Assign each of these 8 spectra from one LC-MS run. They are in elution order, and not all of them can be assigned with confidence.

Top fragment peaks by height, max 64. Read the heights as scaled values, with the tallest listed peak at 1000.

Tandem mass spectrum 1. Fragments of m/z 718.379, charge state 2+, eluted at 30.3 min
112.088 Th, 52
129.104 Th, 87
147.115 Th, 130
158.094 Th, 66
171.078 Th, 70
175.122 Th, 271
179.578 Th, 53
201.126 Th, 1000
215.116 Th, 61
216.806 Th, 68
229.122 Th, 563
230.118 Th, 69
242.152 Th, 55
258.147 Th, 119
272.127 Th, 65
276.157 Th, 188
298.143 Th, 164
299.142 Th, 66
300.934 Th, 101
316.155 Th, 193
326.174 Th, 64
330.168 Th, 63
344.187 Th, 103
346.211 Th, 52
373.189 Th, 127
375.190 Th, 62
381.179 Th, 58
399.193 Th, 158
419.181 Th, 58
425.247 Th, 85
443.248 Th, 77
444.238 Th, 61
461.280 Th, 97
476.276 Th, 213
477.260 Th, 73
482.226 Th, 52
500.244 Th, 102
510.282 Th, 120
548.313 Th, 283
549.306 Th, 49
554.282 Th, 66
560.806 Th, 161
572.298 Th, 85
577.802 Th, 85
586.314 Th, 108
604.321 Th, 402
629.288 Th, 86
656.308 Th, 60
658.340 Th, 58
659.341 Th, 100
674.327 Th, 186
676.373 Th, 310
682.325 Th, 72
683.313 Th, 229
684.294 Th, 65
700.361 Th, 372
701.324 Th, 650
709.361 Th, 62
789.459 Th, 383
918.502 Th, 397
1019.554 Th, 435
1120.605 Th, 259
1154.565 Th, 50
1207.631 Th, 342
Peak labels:
147.115,y1
276.157,y2
461.280,y3
548.313,y4
676.373,y5
789.459,y6
918.502,y7
1019.554,y8
510.282,y8++
1120.605,y9
560.806,y9++
1207.631,y10
604.321,y10++
229.122,b2
316.155,b3
129.104,y1-H2O
258.147,y2-H2O
659.341,y5-NH3
298.143,b3-H2O
399.193,b4-H2O
500.244,b5-H2O
629.288,b6-H2O
201.126,a2
242.152,int. IQ
326.174,int. TEI-H2O
344.187,int. TEI
419.181,int. STTE
Possible peptides:
1. DLSTTEIQSK[Carbamidomethyl]EK [0.75]
2. none of these [0.25]

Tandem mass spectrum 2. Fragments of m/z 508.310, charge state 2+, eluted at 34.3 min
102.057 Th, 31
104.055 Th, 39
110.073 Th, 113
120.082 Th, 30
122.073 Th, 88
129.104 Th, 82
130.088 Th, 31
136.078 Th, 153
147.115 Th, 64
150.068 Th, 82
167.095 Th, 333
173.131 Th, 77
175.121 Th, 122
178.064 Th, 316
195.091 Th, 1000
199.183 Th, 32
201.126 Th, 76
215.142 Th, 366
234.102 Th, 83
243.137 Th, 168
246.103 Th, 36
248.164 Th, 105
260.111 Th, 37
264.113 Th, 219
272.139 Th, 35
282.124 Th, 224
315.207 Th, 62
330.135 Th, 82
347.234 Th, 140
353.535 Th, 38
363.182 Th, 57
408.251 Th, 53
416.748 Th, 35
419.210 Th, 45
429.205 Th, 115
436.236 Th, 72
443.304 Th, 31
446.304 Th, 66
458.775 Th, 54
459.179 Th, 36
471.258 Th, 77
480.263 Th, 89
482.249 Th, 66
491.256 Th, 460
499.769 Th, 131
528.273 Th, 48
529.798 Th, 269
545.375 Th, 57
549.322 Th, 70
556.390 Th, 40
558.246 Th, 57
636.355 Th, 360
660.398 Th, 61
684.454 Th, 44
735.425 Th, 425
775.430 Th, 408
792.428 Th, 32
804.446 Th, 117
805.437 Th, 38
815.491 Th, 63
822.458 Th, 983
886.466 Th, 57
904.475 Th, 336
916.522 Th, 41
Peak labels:
147.115,y1
315.207,y3
443.304,y4
556.390,y5
684.454,y6
815.491,y7
408.251,y7++
458.775,y8++
201.126,b2
129.104,y1-H2O
130.088,y1-NH3
173.131,a2
104.055,imm. M
Possible peptides:
1. VTMQIKPAK [0.85]
2. none of these [0.15]

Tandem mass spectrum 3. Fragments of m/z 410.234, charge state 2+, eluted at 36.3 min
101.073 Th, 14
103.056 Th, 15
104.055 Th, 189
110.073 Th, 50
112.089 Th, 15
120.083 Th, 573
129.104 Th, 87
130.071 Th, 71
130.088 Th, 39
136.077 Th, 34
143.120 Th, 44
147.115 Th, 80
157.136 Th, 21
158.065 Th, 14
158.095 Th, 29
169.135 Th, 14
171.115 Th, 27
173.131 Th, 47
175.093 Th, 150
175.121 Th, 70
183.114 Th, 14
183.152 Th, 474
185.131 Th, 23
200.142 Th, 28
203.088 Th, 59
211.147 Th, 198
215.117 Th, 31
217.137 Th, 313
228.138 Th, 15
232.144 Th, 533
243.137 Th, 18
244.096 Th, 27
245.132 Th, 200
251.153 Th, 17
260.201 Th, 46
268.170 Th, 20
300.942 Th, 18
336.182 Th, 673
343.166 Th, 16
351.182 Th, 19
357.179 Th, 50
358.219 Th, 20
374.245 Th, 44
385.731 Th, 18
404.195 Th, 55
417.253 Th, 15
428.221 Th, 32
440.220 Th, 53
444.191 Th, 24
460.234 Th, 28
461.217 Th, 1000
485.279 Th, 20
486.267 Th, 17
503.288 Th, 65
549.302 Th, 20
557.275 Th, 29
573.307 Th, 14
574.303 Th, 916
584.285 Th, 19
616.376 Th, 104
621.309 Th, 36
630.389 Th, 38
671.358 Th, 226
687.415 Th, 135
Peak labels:
147.115,y1
260.201,y2
374.245,y3
503.288,y4
616.376,y5
687.415,y6
203.088,b2
129.104,y1-H2O
130.088,y1-NH3
485.279,y4-H2O
486.267,y4-NH3
175.093,a2
104.055,imm. M
Possible peptides:
1. MAIENIK selected as M+1 [0.90]

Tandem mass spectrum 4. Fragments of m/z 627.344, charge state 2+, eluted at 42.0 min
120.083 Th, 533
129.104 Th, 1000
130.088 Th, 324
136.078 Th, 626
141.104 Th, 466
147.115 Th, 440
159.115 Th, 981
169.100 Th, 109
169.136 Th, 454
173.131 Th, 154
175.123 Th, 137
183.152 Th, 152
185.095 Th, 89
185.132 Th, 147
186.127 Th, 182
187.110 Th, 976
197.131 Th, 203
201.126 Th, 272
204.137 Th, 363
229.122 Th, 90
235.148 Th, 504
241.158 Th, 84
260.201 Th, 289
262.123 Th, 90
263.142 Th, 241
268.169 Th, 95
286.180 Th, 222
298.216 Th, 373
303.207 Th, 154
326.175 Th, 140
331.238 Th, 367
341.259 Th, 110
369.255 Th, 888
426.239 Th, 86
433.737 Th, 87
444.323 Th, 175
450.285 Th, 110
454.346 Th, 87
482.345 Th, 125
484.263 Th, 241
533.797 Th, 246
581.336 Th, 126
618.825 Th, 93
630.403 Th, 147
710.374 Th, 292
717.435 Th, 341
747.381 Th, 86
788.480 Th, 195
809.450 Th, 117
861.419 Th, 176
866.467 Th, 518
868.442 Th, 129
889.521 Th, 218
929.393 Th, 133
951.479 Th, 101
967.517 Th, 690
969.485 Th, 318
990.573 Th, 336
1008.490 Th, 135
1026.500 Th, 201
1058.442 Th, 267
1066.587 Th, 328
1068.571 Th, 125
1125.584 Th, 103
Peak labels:
147.115,y1
969.485,y8
747.381,b6
861.419,b7
1008.490,b8
129.104,y1-H2O
130.088,y1-NH3
951.479,y8-H2O
268.169,b2-NH3
618.825,precursor-NH3++
120.083,imm. F
Possible peptides:
1. K[Carbamidomethyl]VDEAFNFVK [0.20]
2. KVDEAFNFVK[Carbamidomethyl] [0.10]
3. KVDE[Carbamidomethyl]AFNFVK [0.05]
4. none of these [0.65]
Too few site-determining ions to place the modification firmly.

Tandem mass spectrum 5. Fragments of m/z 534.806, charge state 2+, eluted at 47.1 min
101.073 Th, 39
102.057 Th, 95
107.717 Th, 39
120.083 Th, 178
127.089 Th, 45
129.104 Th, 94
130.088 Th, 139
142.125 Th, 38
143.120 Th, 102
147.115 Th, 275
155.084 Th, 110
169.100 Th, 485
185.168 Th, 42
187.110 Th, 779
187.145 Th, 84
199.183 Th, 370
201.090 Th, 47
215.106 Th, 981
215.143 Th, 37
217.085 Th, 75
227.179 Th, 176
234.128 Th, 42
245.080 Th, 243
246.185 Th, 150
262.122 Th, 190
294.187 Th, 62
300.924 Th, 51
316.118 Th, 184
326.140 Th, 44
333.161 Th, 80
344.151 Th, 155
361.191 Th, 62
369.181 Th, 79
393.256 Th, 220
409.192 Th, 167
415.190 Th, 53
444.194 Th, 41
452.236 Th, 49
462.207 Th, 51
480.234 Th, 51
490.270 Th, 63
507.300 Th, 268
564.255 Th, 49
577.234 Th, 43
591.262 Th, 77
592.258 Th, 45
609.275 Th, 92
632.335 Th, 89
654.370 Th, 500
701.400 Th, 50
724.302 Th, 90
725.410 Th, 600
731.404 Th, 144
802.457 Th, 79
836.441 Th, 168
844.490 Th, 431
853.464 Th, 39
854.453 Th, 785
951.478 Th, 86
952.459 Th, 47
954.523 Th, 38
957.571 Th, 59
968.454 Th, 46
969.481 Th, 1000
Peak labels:
147.115,y1
294.187,y2
725.410,y6
853.464,y7
954.523,y8
215.143,b2
129.104,y1-H2O
130.088,y1-NH3
836.441,y7-NH3
187.145,a2
101.073,imm. Q
120.083,imm. F
Possible peptides:
1. LTQNGFIFK selected as M+1 [0.65]
2. none of these [0.35]

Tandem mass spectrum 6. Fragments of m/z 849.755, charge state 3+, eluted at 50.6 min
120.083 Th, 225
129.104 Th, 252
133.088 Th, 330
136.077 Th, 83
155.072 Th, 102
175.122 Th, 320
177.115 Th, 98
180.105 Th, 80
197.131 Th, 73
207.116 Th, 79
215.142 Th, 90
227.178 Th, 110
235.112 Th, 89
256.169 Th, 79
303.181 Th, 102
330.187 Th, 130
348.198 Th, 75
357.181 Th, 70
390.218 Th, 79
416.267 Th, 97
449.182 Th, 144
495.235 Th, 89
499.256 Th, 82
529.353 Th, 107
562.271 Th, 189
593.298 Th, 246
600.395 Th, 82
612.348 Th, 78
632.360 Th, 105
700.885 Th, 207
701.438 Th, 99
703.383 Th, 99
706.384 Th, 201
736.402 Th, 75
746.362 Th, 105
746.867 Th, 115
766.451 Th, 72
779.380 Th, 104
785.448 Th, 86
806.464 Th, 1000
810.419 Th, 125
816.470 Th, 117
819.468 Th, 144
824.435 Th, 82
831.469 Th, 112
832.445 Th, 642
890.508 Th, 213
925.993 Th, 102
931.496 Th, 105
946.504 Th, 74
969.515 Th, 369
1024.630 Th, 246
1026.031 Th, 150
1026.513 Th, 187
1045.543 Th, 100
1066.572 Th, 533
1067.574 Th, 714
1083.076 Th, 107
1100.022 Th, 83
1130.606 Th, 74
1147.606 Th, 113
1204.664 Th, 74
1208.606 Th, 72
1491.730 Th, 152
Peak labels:
175.122,y1
303.181,y2
416.267,y3
529.353,y4
600.395,y5
701.438,y6
816.470,y7
931.496,y8
1045.543,y9
1208.606,y10
1491.730,y13
746.362,y13++
810.419,y14++
235.112,b2
348.198,b3
495.235,b4
330.187,b3-H2O
207.116,a2
120.083,imm. F
136.077,imm. Y
746.867,y13++ iso1
Possible peptides:
1. FSLM[Oxidation]C[Carbamidomethyl]SAIKPADYNDDTALLQR selected as M+2 [0.99]

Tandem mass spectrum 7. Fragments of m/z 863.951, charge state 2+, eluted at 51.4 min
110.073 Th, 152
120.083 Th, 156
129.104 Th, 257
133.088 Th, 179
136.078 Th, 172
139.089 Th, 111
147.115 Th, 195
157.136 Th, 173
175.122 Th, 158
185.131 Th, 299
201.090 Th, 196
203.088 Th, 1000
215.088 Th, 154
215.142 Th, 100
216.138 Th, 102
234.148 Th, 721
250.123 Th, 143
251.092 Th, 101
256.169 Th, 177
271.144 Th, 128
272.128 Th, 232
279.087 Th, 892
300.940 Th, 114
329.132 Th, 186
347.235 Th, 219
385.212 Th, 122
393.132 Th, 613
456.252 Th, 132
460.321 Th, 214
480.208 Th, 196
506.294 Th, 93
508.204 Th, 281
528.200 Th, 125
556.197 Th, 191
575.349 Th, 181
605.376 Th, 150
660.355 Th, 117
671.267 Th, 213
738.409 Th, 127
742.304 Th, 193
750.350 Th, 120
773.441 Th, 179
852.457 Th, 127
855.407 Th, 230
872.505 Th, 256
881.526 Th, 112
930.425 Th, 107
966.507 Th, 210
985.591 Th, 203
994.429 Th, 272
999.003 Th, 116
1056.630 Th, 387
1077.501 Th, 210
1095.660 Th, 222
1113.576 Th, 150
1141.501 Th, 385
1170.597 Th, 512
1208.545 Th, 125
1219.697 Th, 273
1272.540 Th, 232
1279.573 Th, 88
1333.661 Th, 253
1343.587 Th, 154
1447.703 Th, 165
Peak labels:
175.122,y1
660.355,y7
773.441,y8
872.505,y9
985.591,y10
1056.630,y11
1219.697,y12
508.204,b4
671.267,b5
742.304,b6
480.208,a4
110.073,imm. H
136.078,imm. Y
Possible peptides:
1. [Formyl]-MPNHYAIVLAAGQGTR [0.25]
2. none of these [0.75]

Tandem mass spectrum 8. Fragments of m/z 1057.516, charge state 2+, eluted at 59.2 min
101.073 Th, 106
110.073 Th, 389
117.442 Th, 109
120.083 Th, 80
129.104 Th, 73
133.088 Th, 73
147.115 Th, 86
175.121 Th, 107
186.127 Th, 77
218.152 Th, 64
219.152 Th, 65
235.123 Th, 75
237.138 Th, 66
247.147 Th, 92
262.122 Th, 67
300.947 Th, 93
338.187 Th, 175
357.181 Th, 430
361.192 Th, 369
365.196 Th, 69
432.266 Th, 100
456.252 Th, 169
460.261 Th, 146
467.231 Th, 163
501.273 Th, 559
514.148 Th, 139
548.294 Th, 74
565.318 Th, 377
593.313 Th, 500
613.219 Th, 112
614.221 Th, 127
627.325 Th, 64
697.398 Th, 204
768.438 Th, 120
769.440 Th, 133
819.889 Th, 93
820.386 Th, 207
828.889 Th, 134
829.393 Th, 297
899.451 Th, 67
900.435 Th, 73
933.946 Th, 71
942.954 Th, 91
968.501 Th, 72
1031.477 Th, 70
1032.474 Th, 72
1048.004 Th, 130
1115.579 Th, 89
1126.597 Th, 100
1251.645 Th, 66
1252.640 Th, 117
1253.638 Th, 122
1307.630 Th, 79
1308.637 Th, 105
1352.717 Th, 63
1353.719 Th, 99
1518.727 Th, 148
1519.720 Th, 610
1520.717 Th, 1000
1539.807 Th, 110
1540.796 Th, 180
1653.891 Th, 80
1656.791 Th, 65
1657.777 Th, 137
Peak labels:
175.121,y1
338.187,y2
467.231,y3
1518.727,y12
357.181,b3
456.252,b4
593.313,b5
565.318,a5
101.073,imm. Q
110.073,imm. H
120.083,imm. F
1519.720,y12 iso1
1520.717,y12 iso2
Possible peptides:
1. IDQVHPDYLMGFIDEYR selected as M+3 [0.80]
2. none of these [0.20]

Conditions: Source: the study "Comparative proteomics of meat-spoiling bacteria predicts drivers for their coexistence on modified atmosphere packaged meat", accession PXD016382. Sample conditions: material: bacterial cells; medium: meat simulation medium; time: exponential growth phase. Proteolytic enzyme: trypsin. The spectra come from Q Exactive HF-X, and fragmentation was by HCD.